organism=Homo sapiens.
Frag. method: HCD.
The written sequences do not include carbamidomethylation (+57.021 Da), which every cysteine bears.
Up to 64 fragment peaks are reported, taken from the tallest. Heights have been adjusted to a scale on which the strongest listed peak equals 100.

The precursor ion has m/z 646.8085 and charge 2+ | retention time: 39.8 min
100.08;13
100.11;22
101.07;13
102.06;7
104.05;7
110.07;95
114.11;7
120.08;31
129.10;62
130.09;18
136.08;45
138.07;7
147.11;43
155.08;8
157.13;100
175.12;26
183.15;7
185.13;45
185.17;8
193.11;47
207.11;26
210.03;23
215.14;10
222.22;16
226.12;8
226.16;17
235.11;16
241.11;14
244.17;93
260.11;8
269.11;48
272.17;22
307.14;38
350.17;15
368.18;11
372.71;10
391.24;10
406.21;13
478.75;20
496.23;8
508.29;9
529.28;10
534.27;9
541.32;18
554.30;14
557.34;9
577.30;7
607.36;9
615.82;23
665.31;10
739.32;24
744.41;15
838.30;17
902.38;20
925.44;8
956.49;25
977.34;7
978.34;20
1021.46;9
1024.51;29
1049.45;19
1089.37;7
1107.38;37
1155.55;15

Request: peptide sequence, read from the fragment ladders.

With a charge of 2+, the precursor at m/z 646.8085 amounts to 1291.602 Da as a neutral molecule.

Beginning at water plus a proton (19.018), read the y ions from the C-terminus:
y1 147.11: +128.09 = K
y2 244.17: +97.06 = P
y3 391.24: +147.07 = F
y4 554.30: +163.06 = Y
y ion 925.44: +371.14 = a gap (residues unknown)
y ion 1024.51: +99.07 = V
y ion 1155.55: +131.04 = M
Subtract the last y ion from the whole peptide (MH+): 137.06 = H

b-ion series, N-terminus onward, starting at 1.007 (a proton):
b2 269.11: +268.10 = a gap that may be H + M (this step gives no order)
b3 368.18: +99.07 = V
b4 496.23: +128.05 = Q
b6 739.32: +243.09 = a gap that may be D + Q, or E + N, or G + W (this step gives no order)
b7 902.38: +163.06 = Y
b8 1049.45: +147.07 = F
Subtracting water and the last b ion from MH+: 225.15 = a gap that may be K + P (this step gives no order)

Reading, N- to C-terminus: HMVQ<gap 243.09>YFPK (unresolved stretches are given as masses).

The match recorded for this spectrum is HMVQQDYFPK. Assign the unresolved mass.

Gap 243.09 -> QD (243.086)
Calculated mass 1291.602 Da; observed 1291.602 Da.

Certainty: near certain, 99%
Assignments: imm(Q) at 101.07, imm(M) at 104.05, imm(H) at 110.07, imm(F) at 120.08, y1-H2O at 129.10, y1-NH3 at 130.09, imm(Y) at 136.08, y1 at 147.11, y2-H2O at 226.16, a2 at 241.11, y2 at 244.17, b2 at 269.11, b3-H2O at 350.17, b3 at 368.18, y3 at 391.24, b4 at 496.23, y4 at 554.30, b6 at 739.32, b7 at 902.38, y7 at 925.44, a8 at 1021.46, y8 at 1024.51, b8 at 1049.45, y9 at 1155.55